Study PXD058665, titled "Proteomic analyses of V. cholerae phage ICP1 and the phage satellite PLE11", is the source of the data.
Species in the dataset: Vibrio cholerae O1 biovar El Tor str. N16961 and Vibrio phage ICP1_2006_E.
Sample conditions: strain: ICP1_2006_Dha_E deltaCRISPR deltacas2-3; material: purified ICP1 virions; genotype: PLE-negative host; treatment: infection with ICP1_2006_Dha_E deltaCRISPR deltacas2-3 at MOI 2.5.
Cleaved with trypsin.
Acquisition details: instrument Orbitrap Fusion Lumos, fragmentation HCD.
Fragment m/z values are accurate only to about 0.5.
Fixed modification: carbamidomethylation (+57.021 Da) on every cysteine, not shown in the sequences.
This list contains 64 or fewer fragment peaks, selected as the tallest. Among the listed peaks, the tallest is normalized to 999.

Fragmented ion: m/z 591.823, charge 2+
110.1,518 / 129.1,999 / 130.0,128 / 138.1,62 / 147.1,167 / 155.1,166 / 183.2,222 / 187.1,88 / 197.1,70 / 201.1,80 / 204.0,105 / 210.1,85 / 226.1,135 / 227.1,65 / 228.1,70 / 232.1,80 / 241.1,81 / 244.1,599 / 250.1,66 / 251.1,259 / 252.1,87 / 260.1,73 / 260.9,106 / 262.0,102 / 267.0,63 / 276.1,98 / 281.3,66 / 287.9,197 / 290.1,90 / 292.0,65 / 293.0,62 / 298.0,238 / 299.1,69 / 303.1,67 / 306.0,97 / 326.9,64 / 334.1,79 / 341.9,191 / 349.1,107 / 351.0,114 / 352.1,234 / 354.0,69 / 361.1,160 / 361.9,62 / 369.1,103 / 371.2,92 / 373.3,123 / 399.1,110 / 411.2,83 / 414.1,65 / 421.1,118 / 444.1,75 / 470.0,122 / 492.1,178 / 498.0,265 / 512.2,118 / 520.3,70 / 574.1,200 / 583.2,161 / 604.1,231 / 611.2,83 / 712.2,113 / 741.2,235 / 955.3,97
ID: unknown
Precursor neutral mass: 1181.631 Da